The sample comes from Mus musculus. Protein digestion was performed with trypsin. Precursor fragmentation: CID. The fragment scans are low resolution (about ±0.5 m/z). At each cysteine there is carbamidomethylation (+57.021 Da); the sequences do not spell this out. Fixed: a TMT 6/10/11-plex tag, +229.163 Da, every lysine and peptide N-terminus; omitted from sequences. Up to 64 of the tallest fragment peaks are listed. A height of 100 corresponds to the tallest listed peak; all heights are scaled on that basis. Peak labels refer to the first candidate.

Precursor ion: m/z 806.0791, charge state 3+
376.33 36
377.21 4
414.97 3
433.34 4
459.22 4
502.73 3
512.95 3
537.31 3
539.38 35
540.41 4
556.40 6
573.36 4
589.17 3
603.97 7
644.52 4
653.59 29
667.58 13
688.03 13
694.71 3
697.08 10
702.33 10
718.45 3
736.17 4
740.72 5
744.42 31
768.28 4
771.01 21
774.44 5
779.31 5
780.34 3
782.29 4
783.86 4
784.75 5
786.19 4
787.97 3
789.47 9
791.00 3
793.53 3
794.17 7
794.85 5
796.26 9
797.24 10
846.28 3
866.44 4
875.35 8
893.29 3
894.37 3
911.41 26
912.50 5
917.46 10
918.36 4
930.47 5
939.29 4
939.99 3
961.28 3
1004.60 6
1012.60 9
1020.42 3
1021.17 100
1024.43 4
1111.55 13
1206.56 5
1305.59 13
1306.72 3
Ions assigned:
y1+	376.33
y1+ isotope	377.21
y2+	539.38
y2+ isotope	540.41
b4+	589.17
b11++	603.97
b12++	653.59
y3+	667.58
b13-H2O++	688.03
b13++	697.08
b5+	702.33
b14-H2O++	744.42
b6+	789.47
y4+	796.26
b7+	846.28
b16++	875.35
y5+	911.41
y5+ isotope	912.50
b8+	917.46
b8+ isotope	918.36
b9+	1004.60
b18++	1021.17
y6+	1024.43
y7+	1111.55
b11+	1206.56
b12+	1305.59
b12+ isotope	1306.72
Candidate sequences:
  TGSNISGASSDVSLDEQYK (near certain)
Mods: only the fixed ones
Monoisotopic mass: 2415.2171 Da
Share of listed intensity explained: 71%
Bonds covered: 14 of 18
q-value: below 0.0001
Source protein: Oxysterol-binding protein 1 (Osbp, Q3B7Z2)
Taxon: Mus musculus